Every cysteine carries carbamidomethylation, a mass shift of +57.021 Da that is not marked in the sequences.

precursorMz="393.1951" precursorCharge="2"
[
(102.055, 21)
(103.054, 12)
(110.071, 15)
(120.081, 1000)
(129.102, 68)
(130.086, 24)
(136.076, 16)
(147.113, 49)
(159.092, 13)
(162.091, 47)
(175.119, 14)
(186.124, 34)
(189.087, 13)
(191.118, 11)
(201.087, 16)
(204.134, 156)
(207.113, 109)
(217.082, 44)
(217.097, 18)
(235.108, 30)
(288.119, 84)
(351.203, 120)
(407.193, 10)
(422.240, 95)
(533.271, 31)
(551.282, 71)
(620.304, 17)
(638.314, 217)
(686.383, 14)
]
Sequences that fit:
* FSEAFGK (confidence 0.99)
Mods: none; Bonds covered: 6 of 6; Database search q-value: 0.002; Taxon: Mus musculus; Observed mass: 784.376 Da; Cleavage: one end was not made by the enzyme; Order not fixed by the main ion series: none
Fragment ions:
imm(E) 102.055
imm(F) 120.081
y1-H2O 129.102
y1-NH3 130.086
y1 147.113
y2-H2O 186.124
int SE-CO 189.087
int EA 201.087
y2 204.134
a2 207.113
int SE 217.082
b2-H2O 217.097
b2 235.108
int SEA 288.119
y3 351.203
y4 422.240
y5-H2O 533.271
y5 551.282
y6-H2O 620.304
y6 638.314

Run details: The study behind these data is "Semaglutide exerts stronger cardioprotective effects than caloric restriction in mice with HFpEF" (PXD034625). Source species: Mus musculus. The sample: material: blood plasma. Digestion of the proteins employed trypsin. For these spectra the fragmentation method was HCD.